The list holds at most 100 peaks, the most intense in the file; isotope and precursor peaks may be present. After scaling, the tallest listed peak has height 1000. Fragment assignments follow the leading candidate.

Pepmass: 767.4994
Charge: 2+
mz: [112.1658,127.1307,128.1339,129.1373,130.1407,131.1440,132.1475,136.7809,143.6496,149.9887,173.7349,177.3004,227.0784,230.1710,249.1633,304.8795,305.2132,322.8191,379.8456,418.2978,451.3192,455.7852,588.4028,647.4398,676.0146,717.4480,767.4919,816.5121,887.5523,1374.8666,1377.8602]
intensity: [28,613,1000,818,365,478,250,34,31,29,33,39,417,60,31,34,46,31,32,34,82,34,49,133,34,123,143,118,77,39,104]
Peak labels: 127.1307 (reporter ion) | 128.1339 (reporter ion) | 129.1373 (reporter ion) | 130.1407 (reporter ion) | 131.1440 (reporter ion) | 132.1475 (reporter ion) | 305.2132 (whole tag) | 418.2978 (b1) | 451.3192 (y1) | 588.4028 (b3) | 647.4398 (y3) | 717.4480 (b4) | 767.4919 (precursor++) | 816.5121 (b5) | 887.5523 (b6)
Ranking:
1. (+304.21)-LGLEVAPVK(+304.21) - confident
Molecular formula: C59[13C]14H126N12[15N]4O18
Precursor error: +3.6 ppm
Cleavages seen: 6 of 8
Precursor neutral mass: 1532.984 Da
Residues the ladder does not order: G2-L3, P7-V8

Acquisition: Proteins were subjected to digestion with trypsin. Spectrometer: Orbitrap Exploris 480. Note that fragments of known charge are reported as if singly charged.